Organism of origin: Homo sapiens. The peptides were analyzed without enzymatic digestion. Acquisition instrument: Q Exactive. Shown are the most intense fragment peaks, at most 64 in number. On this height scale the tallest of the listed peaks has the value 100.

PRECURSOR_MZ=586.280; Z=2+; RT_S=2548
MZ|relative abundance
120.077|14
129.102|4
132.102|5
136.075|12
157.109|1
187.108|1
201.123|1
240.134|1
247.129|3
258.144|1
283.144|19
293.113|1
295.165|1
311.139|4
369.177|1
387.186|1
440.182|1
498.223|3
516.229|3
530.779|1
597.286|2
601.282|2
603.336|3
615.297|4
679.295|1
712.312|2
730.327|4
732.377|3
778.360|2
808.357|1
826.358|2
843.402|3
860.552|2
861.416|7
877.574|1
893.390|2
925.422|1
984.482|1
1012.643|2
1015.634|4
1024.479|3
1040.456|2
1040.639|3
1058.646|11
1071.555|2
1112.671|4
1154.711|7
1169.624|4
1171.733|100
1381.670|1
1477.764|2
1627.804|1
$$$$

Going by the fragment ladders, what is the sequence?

Precursor at m/z 586.280 and 2+, hence neutral mass 1170.545 Da.

For the y series, read from the C-terminus and start from water plus a proton (19.018):
y1 132.102: +113.084 = L/I
y2 247.129: +115.027 = D
y(n) 603.336: +356.207 = residues left unassigned
y(n) 732.377: +129.041 = E
y(n) 861.416: +129.039 = E
y(n) 1024.479: +163.063 = Y
From: last y ion; to: whole peptide (MH+); difference: 147.07 = F

Here is the b series, read from the N-terminus and starting from a proton (1.007):
b2 311.139: +310.132 = a gap that may be F + Y (this step gives no order)
b3 440.182: +129.043 = E
b(n) 826.358: +386.176 = residues left unassigned
b(n) 925.422: +99.064 = V
b(n) 1040.456: +115.034 = D
The last b ion falls 113.09 short of MH+ minus water, which corresponds to L/I

b 826.358 plus y 603.336 differs from the neutral mass plus two protons by 257.13 = a gap that may be A + W, or E + K, or R + T (this step gives no order)

These steps get as far as FYEE<257.13>VDL, leaving the gaps open. Mass does not tell L from I, so L stands for either.

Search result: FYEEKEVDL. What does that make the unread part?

KE weighs 257.138, for the gap of 257.13.
The peptide's calculated mass is 1170.544 Da.

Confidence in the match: 99%
Matched peaks: 132.10 = y1; 136.08 = immonium Y; 247.13 = y2; 283.14 = a2; 311.14 = b2; 369.18 = int(EEK-H2O); 387.19 = int(EEK); 440.18 = b3; 516.23 = int(EEKE); 603.34 = y5; 732.38 = y6; 808.36 = b6-H2O; 826.36 = b6; 843.40 = y7-H2O; 861.42 = y7; 925.42 = b7; 1024.48 = y8; 1040.46 = b8